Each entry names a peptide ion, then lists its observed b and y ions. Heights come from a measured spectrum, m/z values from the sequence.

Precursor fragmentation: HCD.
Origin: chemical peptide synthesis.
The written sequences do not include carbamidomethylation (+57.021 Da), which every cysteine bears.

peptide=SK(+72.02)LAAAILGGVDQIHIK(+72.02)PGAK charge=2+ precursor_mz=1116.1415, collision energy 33
    147.113; 29 y1
    288.155; 100 b2
    372.224; 98 y4
    401.239; 84 b3
    472.277; 38 b4
    543.314; 39 b5
    572.340; 62 y5
    614.351; 48 b6
    822.483; 35 y7
    1391.764; 88 y13
    1504.848; 44 y14

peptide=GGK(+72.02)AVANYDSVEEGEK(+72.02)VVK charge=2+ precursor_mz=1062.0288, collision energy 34
    147.113; 11 y1
    246.181; 9 y2
    315.166; 100 b3
    386.203; 52 b4
    485.272; 10 b5
    545.366; 14 y4
    731.430; 18 y6
    860.472; 12 y7
    989.515; 18 y8
    1175.615; 21 y10
    1290.642; 21 y11
    1453.706; 12 y12
    1567.749; 13 y13
    1638.786; 21 y14

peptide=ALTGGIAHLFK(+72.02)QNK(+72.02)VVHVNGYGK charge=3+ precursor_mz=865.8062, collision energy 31
    147.113; 32 y1
    185.128; 100 b2
    204.134; 16 y2
    286.176; 6 b3
    343.198; 5 b4
    367.198; 3 y3
    387.698; 1 y7²⁺
    400.219; 4 b5
    424.219; 3 y4
    437.233; 6 y8²⁺
    513.303; 1 b6
    538.262; 20 y5
    584.340; 8 b7
    586.825; 2 y10²⁺
    637.330; 20 y6
    643.846; 4 y11²⁺
    707.875; 1 y12²⁺
    712.388; 1 b13²⁺
    721.399; 3 b8
    774.389; 23 y7
    807.934; 5 y13²⁺
    812.446; 25 b14²⁺
    834.483; 4 b9
    873.458; 12 y8
    881.468; 1 y14²⁺
    972.526; 10 y9
    980.044; 3 b17²⁺
    981.552; 5 b10
    1006.539; 9 y16²⁺
    1042.058; 9 y17²⁺
    1098.600; 4 y18²⁺
    1115.111; 1 b20²⁺
    1155.621; 6 y20²⁺
    1181.668; 4 b11
    1196.642; 2 b21²⁺
    1206.145; 15 y21²⁺
    1286.685; 3 y11
    1423.769; 5 b13
    1614.860; 2 y13
    1623.885; 1 b14
    1822.022; 1 b16
    1875.012; 1 y15

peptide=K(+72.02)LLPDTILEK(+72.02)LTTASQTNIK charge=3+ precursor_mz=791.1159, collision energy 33
    147.113; 21 y1
    260.197; 8 y2
    302.177; 6 y5²⁺
    314.207; 50 b2
    374.240; 12 y3
    381.211; 4 y7²⁺
    427.255; 1 b7²⁺
    427.292; 54 b3
    475.287; 25 y4
    482.259; 3 y9²⁺
    483.797; 4 b8²⁺
    603.346; 12 y5
    639.371; 7 b5
    648.376; 6 b10²⁺
    690.378; 48 y6
    704.919; 2 b11²⁺
    740.419; 25 b6
    761.415; 47 y7
    853.503; 34 b7
    862.463; 44 y8
    963.511; 100 y9
    966.587; 13 b8
    1076.595; 38 y10
    1095.630; 28 b9
    1276.711; 12 y11
    1295.746; 13 b10
    1405.753; 8 y12
    1518.837; 3 y13